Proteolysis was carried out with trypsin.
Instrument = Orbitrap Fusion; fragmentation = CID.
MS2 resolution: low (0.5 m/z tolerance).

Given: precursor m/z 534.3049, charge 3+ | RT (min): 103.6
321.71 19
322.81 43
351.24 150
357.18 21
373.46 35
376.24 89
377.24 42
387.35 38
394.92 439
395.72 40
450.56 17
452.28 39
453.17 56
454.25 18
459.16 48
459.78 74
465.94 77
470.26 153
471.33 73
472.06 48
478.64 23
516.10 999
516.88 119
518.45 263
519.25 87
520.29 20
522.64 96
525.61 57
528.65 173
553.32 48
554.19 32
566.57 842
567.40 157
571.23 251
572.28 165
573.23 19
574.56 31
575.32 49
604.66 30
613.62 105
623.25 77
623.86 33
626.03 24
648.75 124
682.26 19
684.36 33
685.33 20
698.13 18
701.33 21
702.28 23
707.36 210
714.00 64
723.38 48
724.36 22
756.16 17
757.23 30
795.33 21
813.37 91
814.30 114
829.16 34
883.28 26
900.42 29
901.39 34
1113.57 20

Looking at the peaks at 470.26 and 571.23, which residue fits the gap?
Gap: 100.97 | Match: threonine (T) | Residue mass: 101.05

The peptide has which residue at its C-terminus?
Lysine [K].

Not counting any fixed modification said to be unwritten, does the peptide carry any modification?
Reportable modification: yes; a TMT 6/10/11-plex tag on K13.

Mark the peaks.
y1 +K[TMT6plex] 376.24
y4 +PDI 701.33
y4^2 351.24
y5^2 +S 394.92
y6^2 +E 459.16
y7^2 +L 516.10
y8^2 +T 566.57
y11^2 +PAI 707.36
b4 357.18
b5 +I 470.26
b6 +T 571.23
b8 +LE 813.37
b9 +S 900.42
b12^2 +PDI 613.62
b5-H2O 452.28
precursor-H2O^3 528.65

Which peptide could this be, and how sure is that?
{"STPAITLESPDIK[TMT6plex]": 0.99}

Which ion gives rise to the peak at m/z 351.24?
Ion: y4^2. m/z: 351.24. Corresponds to the last 4 residues (PDIK), charge 2+.

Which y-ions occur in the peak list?
y1, y4, y5, y6, y7, y8 and y11.

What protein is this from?
NADH-cytochrome b5 reductase 3 (CYB5R3, P00387), residues 30 to 42.